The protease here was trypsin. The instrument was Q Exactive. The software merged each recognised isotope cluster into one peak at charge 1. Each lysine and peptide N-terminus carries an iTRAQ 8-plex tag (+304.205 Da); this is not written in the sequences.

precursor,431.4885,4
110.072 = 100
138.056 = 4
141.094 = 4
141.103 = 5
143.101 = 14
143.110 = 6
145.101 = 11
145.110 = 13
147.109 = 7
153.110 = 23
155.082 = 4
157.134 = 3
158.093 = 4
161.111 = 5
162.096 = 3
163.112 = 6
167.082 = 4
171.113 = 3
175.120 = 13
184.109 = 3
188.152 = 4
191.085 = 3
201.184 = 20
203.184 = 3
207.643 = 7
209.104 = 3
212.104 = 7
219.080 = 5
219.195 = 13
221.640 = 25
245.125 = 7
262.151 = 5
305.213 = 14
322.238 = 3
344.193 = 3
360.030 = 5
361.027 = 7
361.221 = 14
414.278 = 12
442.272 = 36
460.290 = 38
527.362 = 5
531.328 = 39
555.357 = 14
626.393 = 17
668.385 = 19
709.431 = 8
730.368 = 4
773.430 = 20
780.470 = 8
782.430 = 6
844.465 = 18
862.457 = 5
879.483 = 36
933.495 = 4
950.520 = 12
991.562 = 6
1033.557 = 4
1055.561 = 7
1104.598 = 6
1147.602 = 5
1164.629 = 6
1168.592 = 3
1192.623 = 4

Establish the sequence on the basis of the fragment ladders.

At charge 4+, a precursor m/z of 431.4885 gives a neutral mass of 1721.925 Da.

The y ladder begins at 19.018 (water plus a proton) and is read from the C-terminus:
y1 175.120: +156.102 = R
y2 262.151: +87.031 = S
y3 361.221: +99.070 = V
y4 460.290: +99.069 = V
y5 531.328: +71.038 = A
y6 668.385: +137.057 = H
y7 782.430: +114.045 = N
y8 879.483: +97.053 = P
y9 950.520: +71.037 = A
y11 1168.592: +218.072 = a mass that would fit A + M(+15.99), or M + S
Between the last y ion and the whole peptide (MH+): 554.34 = a mass that would fit H + L/I, after taking off the terminal +304.21

b series (read from the N-terminus; start 1.007, a proton):
b1 442.272: +441.265 = H with the terminal +304.21
b2 555.357: +113.085 = L/I
b3 626.393: +71.036 = A
b4 773.430: +147.037 = M(+15.99)
b5 844.465: +71.035 = A
b7 1055.561: +211.096 = a mass that would fit N + P
b8 1192.623: +137.062 = H

Assigned peptide HLAM(ox)APNHAVVSR, theoretical mass 1721.930 Da. Note that the steps do not separate L from I.

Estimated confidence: 0.99
Fragment assignments:
* 110.072 = imm(H)
* 158.093 = y1-NH3
* 171.113 = int AV
* 175.120 = y1
* 184.109 = int PN-CO
* 191.085 = int AM(ox)-CO
* 209.104 = int HA
* 212.104 = int PN
* 219.080 = int AM(ox)
* 221.640 = b1 2+
* 245.125 = y2-NH3
* 262.151 = y2
* 305.213 = tag ion
* 344.193 = y3-NH3
* 361.221 = y3
* 414.278 = a1
* 442.272 = b1
* 460.290 = y4
* 527.362 = a2
* 531.328 = y5
* 555.357 = b2
* 626.393 = b3
* 668.385 = y6
* 709.431 = b4-CH4SO
* 773.430 = b4
* 780.470 = b5-CH4SO
* 782.430 = y7
* 844.465 = b5
* 862.457 = y8-NH3
* 879.483 = y8
* 933.495 = y9-NH3
* 950.520 = y9
* 991.562 = b7-CH4SO
* 1033.557 = y10-CH4SO
* 1055.561 = b7
* 1104.598 = y11-CH4SO
* 1164.629 = a8
* 1168.592 = y11
* 1192.623 = b8